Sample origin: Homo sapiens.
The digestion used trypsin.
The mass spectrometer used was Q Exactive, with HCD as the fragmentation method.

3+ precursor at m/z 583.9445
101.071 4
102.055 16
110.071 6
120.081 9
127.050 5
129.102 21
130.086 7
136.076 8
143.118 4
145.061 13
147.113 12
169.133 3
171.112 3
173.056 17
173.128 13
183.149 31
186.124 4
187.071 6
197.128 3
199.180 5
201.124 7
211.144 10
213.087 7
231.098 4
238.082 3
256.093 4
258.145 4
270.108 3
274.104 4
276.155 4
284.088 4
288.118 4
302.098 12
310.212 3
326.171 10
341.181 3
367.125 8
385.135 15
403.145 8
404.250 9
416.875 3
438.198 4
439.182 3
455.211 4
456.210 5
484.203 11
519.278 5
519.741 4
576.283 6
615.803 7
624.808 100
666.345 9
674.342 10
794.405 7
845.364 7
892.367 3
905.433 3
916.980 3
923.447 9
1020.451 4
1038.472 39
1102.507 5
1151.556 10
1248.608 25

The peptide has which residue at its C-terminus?
Lysine, written K.

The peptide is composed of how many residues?
It has 15 residues.

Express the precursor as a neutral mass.
Subtract 1.00728 from the m/z and multiply the result by 3: 1748.812 Da.

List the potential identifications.
N(deam)GETVPIDEQFDKEK
Match probability: 98%

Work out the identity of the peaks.
* 101.071 = immonium Q
* 102.055 = immonium E
* 120.081 = immonium F
* 129.102 = y1-H2O
* 130.086 = y1-NH3
* 145.061 = a2
* 147.113 = y1
* 169.133 = int. VP-CO
* 173.056 = b2
* 173.128 = int. TV-CO
* 183.149 = int. PI-CO
* 187.071 = int. GE
* 197.128 = int. VP
* 201.124 = int. TV
* 211.144 = int. PI
* 213.087 = int. ET-H2O
* 231.098 = int. ET
* 258.145 = y2-H2O
* 270.108 = int. GET-H2O
* 274.104 = a3
* 276.155 = y2
* 284.088 = b3-H2O
* 288.118 = int. GET
* 302.098 = b3
* 310.212 = int. VPI
* 326.171 = int. PID
* 385.135 = b4-H2O
* 403.145 = b4
* 404.250 = y3
* 455.211 = int. PIDE
* 484.203 = b5-H2O
* 519.278 = y4
* 519.741 = y8²⁺
* 576.283 = y9²⁺
* 615.803 = y10-H2O²⁺
* 624.808 = y10²⁺
* 666.345 = y5
* 674.342 = y11²⁺
* 794.405 = y6
* 905.433 = y7-H2O
* 923.447 = y7
* 1038.472 = y8
* 1151.556 = y9
* 1248.608 = y10

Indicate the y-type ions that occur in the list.
y1, y2, y3, y4, y5, y6, y7, y8, y9, y10 and y11.